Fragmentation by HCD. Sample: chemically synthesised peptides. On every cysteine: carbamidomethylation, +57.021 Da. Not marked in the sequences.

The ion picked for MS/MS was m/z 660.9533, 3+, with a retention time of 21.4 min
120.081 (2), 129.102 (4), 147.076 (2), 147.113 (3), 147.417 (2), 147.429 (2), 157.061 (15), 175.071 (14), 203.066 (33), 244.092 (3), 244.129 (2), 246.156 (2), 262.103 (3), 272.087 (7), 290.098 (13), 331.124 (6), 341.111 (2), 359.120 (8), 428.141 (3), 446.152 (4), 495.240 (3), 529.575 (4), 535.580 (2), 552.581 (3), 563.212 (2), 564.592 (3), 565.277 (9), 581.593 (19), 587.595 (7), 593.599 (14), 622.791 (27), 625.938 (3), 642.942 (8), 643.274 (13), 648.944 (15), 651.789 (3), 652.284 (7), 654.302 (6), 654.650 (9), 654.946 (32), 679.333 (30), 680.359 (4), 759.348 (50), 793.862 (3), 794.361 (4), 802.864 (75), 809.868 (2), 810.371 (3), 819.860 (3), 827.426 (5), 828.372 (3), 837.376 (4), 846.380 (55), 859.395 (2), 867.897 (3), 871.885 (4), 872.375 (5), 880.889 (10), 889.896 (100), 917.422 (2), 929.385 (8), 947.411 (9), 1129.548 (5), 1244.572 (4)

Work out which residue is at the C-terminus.
The residue is lysine (K).

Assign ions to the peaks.
120.081	imm. F
129.102	y1-H2O
147.113	y1
175.071	a2
203.066	b2
262.103	a3
272.087	b3-H2O
290.098	b3
359.120	b4-H2O
446.152	b5-H2O
495.240	y5
564.592	y16+++
565.277	y11++
593.599	y17+++
622.791	y12++
654.946	precursor-H2O+++
679.333	y13++
680.359	y7
759.348	y14++
793.862	y15-H2O++
794.361	y15-H2O++ 13C
802.864	y15++
827.426	y8
837.376	y16-H2O++
846.380	y16++
880.889	y17-H2O++
889.896	y17++
947.411	y18++
1129.548	y11
1244.572	y12

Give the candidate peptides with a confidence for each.
1. SDSSSCLDSSQFGKSSSSK, probability 0.99